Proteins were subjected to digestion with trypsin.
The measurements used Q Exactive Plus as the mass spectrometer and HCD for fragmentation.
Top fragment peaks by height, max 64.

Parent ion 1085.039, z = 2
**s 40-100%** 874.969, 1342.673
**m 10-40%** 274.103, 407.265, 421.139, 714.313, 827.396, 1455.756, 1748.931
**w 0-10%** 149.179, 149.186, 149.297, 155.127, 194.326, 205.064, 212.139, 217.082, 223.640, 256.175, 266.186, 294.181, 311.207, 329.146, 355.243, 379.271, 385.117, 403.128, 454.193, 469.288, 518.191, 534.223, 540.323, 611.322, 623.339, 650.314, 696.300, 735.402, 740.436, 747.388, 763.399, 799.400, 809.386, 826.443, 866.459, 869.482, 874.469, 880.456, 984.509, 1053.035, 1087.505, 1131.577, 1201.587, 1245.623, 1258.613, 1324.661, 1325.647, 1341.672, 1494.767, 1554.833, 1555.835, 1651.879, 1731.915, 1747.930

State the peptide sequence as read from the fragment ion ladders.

The precursor sits at m/z 1085.039 with charge 2+, so the neutral mass is 2168.063 Da.

The y ions, taken from the C-terminus, build up from water plus a proton (19.018):
y1 155.127: +136.109 = K(+8.01)
y2 256.175: +101.048 = T
y3 355.243: +99.068 = V
y4 469.288: +114.045 = N
y5 540.323: +71.035 = A
y7 740.436: +200.113 = a gap that could be L/I + S, or T + V
y8 869.482: +129.046 = E
y9 984.509: +115.027 = D
y10 1131.577: +147.068 = F
y11 1245.623: +114.046 = N
y12 1342.673: +97.050 = P
y13 1455.756: +113.083 = L/I
y14 1554.833: +99.077 = V
y15 1651.879: +97.046 = P
y16 1748.931: +97.052 = P
Delta (MH+ - last y): 420.14 = unidentified residues

Beginning at a proton (1.007), read the b ions from the N-terminus:
b2 217.082: +216.075 = a gap that could be D + T, or E + S
b3 274.103: +57.021 = G
b4 421.139: +147.036 = M(+15.99)
b5 518.191: +97.052 = P
b7 714.313: +196.122 = a gap that could be P + V
b8 827.396: +113.083 = L/I

What the steps support is <216.075>GM(+15.99)PPVLPNFDE<200.113>ANVTK(+8.01); they leave the rest open. I and L are not distinguished.

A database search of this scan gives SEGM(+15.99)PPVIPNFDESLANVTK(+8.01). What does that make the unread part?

216.075: SE, 216.075 by calculation
200.113: SL, 200.116 by calculation
Its calculated mass is 2168.055 Da, and the precursor gives 2168.063.

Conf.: confident, 99%
Annotation:
155.127,y1
205.064,int GM(+15.99)
217.082,b2
256.175,y2
274.103,b3
294.181,int PPV
355.243,y3
403.128,b4-H2O
407.265,int PPVI
421.139,b4
454.193,b5-CH4SO
469.288,y4
518.191,b5
540.323,y5
650.314,b7-CH4SO
696.300,b7-H2O
714.313,b7
740.436,y7
763.399,b8-CH4SO
799.400,a8
809.386,b8-H2O
826.443,y15^2+
827.396,b8
866.459,y16-NH3^2+
869.482,y8
874.969,y16^2+
984.509,y9
1053.035,parent-CH4SO^2+
1131.577,y10
1245.623,y11
1324.661,y12-H2O
1325.647,y12-NH3
1342.673,y12
1455.756,y13
1554.833,y14
1555.835,y14 iso1
1651.879,y15
1731.915,y16-NH3
1748.931,y16